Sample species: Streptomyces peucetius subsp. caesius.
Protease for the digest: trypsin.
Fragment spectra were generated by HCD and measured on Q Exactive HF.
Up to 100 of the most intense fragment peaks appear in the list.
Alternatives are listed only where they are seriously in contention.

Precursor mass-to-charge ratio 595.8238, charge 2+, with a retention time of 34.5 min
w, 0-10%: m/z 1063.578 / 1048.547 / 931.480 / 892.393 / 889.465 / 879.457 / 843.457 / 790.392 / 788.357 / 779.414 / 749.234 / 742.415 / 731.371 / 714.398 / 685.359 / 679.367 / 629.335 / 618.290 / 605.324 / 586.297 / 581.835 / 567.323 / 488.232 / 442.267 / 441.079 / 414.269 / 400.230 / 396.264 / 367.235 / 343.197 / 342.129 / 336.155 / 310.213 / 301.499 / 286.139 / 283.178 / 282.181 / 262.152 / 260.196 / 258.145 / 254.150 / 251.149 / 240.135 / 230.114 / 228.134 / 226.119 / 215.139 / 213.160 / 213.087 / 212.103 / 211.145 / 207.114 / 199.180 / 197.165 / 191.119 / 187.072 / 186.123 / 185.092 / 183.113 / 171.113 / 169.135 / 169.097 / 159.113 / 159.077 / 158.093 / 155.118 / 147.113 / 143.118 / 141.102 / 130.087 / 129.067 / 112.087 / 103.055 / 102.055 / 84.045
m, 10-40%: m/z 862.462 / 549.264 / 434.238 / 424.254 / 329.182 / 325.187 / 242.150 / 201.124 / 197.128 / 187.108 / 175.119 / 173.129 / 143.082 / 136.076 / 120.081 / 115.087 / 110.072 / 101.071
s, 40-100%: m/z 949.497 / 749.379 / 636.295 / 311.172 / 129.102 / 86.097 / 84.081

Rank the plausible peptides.
1. AAVSIISDTASR, 99%

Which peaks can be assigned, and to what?
175.119 → y(1)
262.152 → y(2)
434.238 → y(4)
549.264 → y(5)
636.295 → y(6)
749.379 → y(7)
862.462 → y(8)
949.497 → y(9)
143.082 → b(2)
242.150 → b(3)
329.182 → b(4)
442.267 → b(5)
158.093 → y(1)-NH3
618.290 → y(6)-H2O
731.371 → y(7)-H2O
931.480 → y(9)-H2O
311.172 → b(4)-H2O
424.254 → b(5)-H2O
115.087 → a(2)
414.269 → a(5)
143.118 → internal AV-CO
159.077 → internal AS
159.113 → internal VS-CO
169.097 → internal VS-H2O
171.113 → internal AV
173.129 → internal SI-CO
183.113 → internal SI-H2O
187.108 → internal VS
201.124 → internal SI
240.135 → internal AVS-H2O
258.145 → internal AVS
86.097 → imm L/I
112.087 → imm R-NH3

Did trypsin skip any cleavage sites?
Zero.

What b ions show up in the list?
b2, b3, b4 and b5.

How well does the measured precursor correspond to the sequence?
Theory gives m/z 595.8224; the error is then +2.3 ppm.